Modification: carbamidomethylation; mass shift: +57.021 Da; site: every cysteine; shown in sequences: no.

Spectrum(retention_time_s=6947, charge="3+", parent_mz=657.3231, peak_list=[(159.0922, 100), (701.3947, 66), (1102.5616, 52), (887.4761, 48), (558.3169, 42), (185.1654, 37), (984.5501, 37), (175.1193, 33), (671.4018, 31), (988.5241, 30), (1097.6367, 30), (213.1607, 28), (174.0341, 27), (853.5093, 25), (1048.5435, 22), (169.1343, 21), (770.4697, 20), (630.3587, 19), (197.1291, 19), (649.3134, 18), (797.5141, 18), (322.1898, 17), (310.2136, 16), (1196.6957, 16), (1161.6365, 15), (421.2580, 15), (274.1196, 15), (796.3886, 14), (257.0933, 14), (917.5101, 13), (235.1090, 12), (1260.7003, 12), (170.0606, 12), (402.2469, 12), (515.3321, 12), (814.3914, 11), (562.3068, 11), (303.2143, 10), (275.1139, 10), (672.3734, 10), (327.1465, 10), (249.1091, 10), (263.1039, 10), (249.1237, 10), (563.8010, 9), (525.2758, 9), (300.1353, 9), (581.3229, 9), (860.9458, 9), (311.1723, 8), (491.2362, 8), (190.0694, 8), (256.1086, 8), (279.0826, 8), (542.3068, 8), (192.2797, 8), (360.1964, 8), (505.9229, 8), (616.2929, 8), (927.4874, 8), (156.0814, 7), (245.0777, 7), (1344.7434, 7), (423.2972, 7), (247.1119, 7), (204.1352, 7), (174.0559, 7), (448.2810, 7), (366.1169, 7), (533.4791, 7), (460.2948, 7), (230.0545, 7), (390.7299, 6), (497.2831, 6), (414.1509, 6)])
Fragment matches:
y1 +R 175.1193
y2 +F 322.1898
y3 +V 421.2580
y4 +H 558.3169
y5 +L 671.4018
y6 +V 770.4697
y7 +M[Oxidation] 917.5101
y8 +M 1048.5435
y9 +L 1161.6365
y9²⁺ 581.3229
y10 +V 1260.7003
b2 +WS 274.1196
y7-CH4SO 853.5093
y8-CH4SO 984.5501
y9-CH4SO 1097.6367
y10-CH4SO 1196.6957
b2-H2O 256.1086
b3-H2O 327.1465
int M[Oxidation]VL 360.1964
int SM[Oxidation]M 366.1169
int M[Oxidation]MVL 491.2362
imm W 159.0922
Proposed peptide: WSASM[Oxidation]MVLMM[Oxidation]VLHVFR - weak; alternatively WSASMM[Oxidation]VLMM[Oxidation]VLHVFR - weak
Precursor neutral mass: 1968.947 Da
Another precursor seems to contribute: VLNTWADIINR (2+, m/z 657.86): b2 213.1607, y3 402.2469, y4 515.3321, y5 630.3587, y6 701.3947, y7 887.4761, y8 988.5241, y9 1102.5616

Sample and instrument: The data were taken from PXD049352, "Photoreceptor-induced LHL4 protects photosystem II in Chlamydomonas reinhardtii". The sample derives from Chlamydomonas reinhardtii. Enzyme: trypsin. Mass spectrometer: Orbitrap Exploris 480.